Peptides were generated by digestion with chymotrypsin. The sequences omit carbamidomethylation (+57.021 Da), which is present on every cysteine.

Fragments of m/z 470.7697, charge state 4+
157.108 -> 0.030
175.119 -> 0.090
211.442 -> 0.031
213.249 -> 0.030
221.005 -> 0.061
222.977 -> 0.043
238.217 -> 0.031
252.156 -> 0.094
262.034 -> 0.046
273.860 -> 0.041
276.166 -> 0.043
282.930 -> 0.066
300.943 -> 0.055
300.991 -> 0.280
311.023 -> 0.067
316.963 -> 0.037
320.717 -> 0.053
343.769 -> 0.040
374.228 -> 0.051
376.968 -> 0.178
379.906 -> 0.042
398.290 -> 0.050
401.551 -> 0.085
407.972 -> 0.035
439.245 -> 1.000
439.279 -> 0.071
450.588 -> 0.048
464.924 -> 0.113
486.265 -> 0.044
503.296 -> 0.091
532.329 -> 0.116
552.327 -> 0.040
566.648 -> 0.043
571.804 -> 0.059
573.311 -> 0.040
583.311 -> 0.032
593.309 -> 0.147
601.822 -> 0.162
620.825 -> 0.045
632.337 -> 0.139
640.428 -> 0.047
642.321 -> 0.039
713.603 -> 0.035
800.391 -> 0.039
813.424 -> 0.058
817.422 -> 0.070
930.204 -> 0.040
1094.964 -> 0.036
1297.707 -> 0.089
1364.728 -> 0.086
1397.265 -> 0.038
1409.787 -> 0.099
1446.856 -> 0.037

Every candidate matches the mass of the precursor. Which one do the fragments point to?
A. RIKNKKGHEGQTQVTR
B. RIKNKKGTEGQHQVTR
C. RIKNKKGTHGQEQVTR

(C)

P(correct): 0.99
Fragment annotation: 157.108 [y1-H2O]; 175.119 [y1]; 276.166 [y2]; 320.717 [b5^2+]; 374.228 [b10^3+]; 398.290 [b3]; 486.265 [y4-NH3]; 503.296 [y4]; 532.329 [b9^2+]; 552.327 [b10-NH3^2+]; 620.825 [y11^2+]; 632.337 [y5]; 640.428 [b5]; 800.391 [y7-NH3]; 817.422 [y7]